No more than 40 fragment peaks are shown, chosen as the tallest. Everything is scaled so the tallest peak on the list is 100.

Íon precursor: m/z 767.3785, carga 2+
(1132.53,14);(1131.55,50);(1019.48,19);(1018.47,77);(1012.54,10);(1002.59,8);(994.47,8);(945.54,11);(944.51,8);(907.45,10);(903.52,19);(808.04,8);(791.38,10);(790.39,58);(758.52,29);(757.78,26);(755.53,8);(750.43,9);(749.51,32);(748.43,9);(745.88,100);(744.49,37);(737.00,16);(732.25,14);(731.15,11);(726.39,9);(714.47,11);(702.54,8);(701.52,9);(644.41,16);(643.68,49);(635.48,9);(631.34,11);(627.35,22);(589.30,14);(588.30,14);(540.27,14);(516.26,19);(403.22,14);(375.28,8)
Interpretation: TSDVIDIYSYVMK, probability 0.99
Formula: C69H108N14O23S
Mass error: -0.5 ppm
Cleavages seen: 6 of 12
Precursor neutral mass: 1532.742 Da
Residues whose order the peaks leave open: T1-V4, Y10-K13
Peak identities: 375.28 (a4), 403.22 (b4), 516.26 (b5), 540.27 (y4), 627.35 (y5), 631.34 (b6), 726.39 (b7-H2O), 744.49 (b7), 758.52 (p-H2O^2), 790.39 (y6), 791.38 (y6 isotope), 903.52 (y7), 907.45 (b8), 994.47 (b9), 1018.47 (y8), 1019.48 (y8 isotope), 1131.55 (y9), 1132.53 (y9 isotope)

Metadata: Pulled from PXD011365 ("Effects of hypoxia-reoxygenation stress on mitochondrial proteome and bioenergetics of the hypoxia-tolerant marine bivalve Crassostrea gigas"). Origin (species): Magallana gigas. Recorded for this sample: material: gill mitochondria; extract: phosphoprotein-enriched mitochondrial proteins. The proteins underwent trypsin digestion. Fragmentation: CID. Fragment tolerance: 0.5 m/z.